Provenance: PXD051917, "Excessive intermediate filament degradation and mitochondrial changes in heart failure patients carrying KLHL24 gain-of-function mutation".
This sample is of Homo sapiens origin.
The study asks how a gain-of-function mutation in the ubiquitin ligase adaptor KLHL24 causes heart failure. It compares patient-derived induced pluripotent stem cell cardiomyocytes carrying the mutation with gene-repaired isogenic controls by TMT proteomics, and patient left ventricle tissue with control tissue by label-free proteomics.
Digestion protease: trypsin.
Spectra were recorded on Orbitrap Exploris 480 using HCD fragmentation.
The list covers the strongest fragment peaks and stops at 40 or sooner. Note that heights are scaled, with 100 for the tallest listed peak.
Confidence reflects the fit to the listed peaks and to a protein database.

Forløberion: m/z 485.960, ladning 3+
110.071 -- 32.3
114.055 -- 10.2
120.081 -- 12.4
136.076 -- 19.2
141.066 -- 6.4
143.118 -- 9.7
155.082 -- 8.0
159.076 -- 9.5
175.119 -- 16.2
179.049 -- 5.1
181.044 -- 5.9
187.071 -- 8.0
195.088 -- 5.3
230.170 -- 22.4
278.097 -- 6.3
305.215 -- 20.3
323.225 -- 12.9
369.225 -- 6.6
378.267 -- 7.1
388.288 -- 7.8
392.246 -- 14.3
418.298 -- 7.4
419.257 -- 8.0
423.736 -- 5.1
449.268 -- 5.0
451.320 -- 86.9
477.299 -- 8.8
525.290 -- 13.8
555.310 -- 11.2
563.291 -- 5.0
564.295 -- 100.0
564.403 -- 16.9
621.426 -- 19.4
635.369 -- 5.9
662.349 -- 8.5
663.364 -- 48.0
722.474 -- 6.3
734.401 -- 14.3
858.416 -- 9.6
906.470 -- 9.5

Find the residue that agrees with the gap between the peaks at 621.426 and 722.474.
A difference of 101.048 is observed; it matches threonine (T), residue mass 101.048.

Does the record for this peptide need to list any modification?
Yes. Present: a TMTpro tag on the N-terminus and a TMTpro tag on K9.

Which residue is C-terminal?
Residue: lysine (K).

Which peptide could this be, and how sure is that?
[TMTpro]-SGDVATGLK[TMTpro], 99%

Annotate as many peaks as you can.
[(141.066, "internal TG-H2O"), (159.076, "internal TG"), (305.215, "tag ion"), (392.246, "b1"), (449.268, "b2"), (451.320, "y1"), (564.295, "b3"), (564.403, "y2"), (621.426, "y3"), (635.369, "a4"), (663.364, "b4"), (722.474, "y4"), (734.401, "b5")]

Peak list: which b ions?
b1, b2, b3, b4 and b5.